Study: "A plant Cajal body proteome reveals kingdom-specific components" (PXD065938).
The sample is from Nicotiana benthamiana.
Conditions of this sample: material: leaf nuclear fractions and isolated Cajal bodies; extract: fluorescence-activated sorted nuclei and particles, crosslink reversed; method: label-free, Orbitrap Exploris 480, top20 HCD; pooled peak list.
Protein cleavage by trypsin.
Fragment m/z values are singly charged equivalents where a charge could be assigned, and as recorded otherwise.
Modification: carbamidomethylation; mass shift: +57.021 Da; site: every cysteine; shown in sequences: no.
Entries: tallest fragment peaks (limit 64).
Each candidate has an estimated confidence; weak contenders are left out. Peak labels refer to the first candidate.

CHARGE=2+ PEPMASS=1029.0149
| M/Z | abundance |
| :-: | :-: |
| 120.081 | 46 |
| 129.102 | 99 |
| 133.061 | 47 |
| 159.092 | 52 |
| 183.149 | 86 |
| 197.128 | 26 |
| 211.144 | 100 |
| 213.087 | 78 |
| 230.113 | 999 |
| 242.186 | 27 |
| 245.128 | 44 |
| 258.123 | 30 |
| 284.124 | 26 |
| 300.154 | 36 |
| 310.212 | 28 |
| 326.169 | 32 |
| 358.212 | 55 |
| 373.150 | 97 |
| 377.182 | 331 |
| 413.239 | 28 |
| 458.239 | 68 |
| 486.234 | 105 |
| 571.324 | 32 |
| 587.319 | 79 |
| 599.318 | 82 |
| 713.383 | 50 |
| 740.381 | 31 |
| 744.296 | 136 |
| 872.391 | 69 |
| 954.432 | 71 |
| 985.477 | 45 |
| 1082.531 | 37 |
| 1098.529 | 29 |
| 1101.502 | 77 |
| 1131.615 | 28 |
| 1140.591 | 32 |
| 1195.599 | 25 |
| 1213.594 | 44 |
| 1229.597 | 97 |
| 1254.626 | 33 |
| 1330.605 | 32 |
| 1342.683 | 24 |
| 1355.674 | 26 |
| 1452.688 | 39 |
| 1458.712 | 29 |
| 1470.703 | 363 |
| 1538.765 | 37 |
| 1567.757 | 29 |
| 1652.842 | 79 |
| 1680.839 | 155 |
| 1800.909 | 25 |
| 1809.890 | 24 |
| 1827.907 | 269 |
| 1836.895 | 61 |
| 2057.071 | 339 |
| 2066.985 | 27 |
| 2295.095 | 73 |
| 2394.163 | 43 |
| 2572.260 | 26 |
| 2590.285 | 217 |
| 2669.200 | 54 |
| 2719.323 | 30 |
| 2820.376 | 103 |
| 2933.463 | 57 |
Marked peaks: 120.081 -> immonium F, 133.061 -> y1, 159.092 -> immonium W, 183.149 -> int. PI-CO, 211.144 -> int. PI, 213.087 -> y2-NH3, 230.113 -> y2, 242.186 -> int. IK, 245.128 -> int. FP, 258.123 -> b2, 300.154 -> int. ADI, 326.169 -> int. DPI, 358.212 -> int. PIF, 373.150 -> b3, 377.182 -> y3, 413.239 -> int. ADII, 458.239 -> a4, 486.234 -> b4, 571.324 -> a5, 587.319 -> y5, 599.318 -> b5, 1140.591 -> b10, 1254.626 -> b11, 1330.605 -> y12, 1355.674 -> b12, 1452.688 -> b13-H2O, 1458.712 -> y13, 1470.703 -> b13, 1567.757 -> b14, 1652.842 -> a15, 1680.839 -> b15, 1809.890 -> b16-H2O, 1827.907 -> b16
Call: WADIIKPGCVNTDPIFPN, secure, 99%
Modified residues: only the fixed ones | Formula: C94H141N23O27S | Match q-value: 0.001 | Neutral mass: 2056.015 Da